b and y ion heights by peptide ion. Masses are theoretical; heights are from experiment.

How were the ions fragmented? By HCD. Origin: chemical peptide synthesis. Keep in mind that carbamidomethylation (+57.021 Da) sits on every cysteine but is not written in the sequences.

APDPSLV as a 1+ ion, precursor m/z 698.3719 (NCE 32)
169.10 14 b2
231.17 16 y2
284.12 30 b3
381.18 8 b4
415.26 100 y4
468.21 18 b5
581.29 35 b6
627.33 13 y6

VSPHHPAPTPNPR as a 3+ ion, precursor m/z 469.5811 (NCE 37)
175.12 4 y1
187.11 19 b2
242.14 8 y4(2+)
272.17 16 y2
292.66 1 y5(2+)
328.17 1 b6(2+)
341.19 11 y6(2+)
363.69 2 b7(2+)
386.21 5 y3
421.22 5 b4
425.23 1 y8(2+)
483.27 81 y4
493.76 6 y9(2+)
558.28 10 b5
584.32 14 y5
654.33 1 y12(2+)
655.33 2 b6
681.37 76 y6
726.37 3 b7
752.40 12 y7
849.46 100 y8
986.52 12 y9
1123.58 1 y10

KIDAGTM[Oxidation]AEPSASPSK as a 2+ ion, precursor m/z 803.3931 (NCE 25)
147.11 8 y1
234.14 3 y2
242.19 14 b2
331.20 86 y3
357.21 43 b3
418.23 29 y4
428.25 20 b4
485.27 9 b5
489.27 5 y5
510.74 2 y10(2+)
586.32 11 b6
625.29 2 y13(2+)
673.35 100 y7
682.80 8 y14(2+)
686.82 3 b14(2+)
730.34 7 b15(2+)
733.35 7 b7
739.35 27 y15(2+)
802.39 18 y8
873.43 18 y9
933.43 63 b9
1020.47 14 y10
1117.52 4 b11
1121.51 11 y11
1178.54 27 y12
1188.56 15 b12
1249.57 35 y13
1275.59 48 b13
1364.60 47 y14
1459.67 4 b15
1477.68 16 y15

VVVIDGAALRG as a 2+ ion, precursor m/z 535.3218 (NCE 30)
199.14 100 b2
232.14 2 y2
298.21 40 b3
345.22 3 y3
386.72 2 y8(2+)
411.30 2 b4
416.26 7 y4
436.25 2 y9(2+)
487.30 4 y5
526.32 2 b5
544.32 49 y6
659.35 89 y7
772.43 70 y8
871.50 82 y9
970.57 4 y10

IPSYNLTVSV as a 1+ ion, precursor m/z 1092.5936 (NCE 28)
205.12 3 y2
211.14 6 b2
298.18 5 b3
304.19 2 y3
405.23 2 y4
461.24 9 b4
518.32 1 y5
575.28 100 b5
632.36 2 y6
688.37 55 b6
789.41 37 b7
795.42 2 y7
888.48 59 b8
975.51 13 b9
979.51 15 y9

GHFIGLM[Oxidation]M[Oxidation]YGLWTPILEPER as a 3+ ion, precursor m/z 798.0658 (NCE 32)
175.12 6 y1
195.09 11 b2
342.16 12 b3
386.69 4 b7(2+)
401.21 23 y3
427.24 25 y7(2+)
455.24 6 b4
460.21 4 b8(2+)
477.77 5 y8(2+)
512.26 4 b5
530.26 12 y4
541.74 1 b9(2+)
570.25 8 b10(2+)
625.35 7 b6
643.34 27 y5
719.84 1 b12(2+)
756.43 10 y6
770.36 1 b13(2+)
772.38 5 b7
853.48 100 y7
919.42 4 b8
954.53 27 y8
1082.48 1 b9
1139.50 8 b10
1140.60 18 y9
1252.59 10 b11
1310.71 4 y11
1539.71 1 b13

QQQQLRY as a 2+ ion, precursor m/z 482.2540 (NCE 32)
182.08 64 y1
257.12 21 b2
338.18 66 y2
385.18 10 b3
391.72 71 b6(2+)
451.27 57 y3
579.32 67 y4
707.38 100 y5
835.44 19 y6